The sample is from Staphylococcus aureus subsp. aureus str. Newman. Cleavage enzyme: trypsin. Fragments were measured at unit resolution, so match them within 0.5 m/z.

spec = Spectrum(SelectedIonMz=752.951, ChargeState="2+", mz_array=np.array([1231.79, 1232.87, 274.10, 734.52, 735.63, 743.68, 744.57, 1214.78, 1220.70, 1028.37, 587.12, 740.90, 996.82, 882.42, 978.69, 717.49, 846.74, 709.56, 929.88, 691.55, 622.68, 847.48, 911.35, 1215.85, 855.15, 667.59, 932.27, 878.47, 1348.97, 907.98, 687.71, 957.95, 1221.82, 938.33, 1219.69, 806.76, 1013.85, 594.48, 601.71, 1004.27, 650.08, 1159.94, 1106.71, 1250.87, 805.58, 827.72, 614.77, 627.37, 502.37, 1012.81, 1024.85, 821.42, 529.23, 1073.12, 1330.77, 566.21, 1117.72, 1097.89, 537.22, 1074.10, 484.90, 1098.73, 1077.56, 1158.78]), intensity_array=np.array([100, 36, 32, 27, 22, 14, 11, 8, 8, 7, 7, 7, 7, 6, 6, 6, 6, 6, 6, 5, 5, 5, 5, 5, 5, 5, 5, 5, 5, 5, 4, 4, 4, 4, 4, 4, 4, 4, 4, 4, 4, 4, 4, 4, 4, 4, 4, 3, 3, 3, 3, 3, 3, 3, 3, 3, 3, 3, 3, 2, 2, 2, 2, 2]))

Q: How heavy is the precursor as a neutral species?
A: Mass (neutral) 1503.887 Da, computed as (m/z − 1.00728) × 2.

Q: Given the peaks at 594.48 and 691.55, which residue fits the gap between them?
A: That is a gap of 97.07, so it matches proline (P) (residue mass 97.05).

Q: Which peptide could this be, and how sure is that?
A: RVPQIPLNVVDVR
Est. probability: 0.99

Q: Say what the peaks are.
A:
- 274.10: y2
- 911.35: y8
- 594.48: b5
- 691.55: b6
- 1231.79: b11
- 1214.78: b11-NH3
- 566.21: a5
- 743.68: p-H2O 2+
- 1215.85: b11-NH3 M+1
- 1232.87: b11 M+1

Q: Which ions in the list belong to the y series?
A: y2 and y8.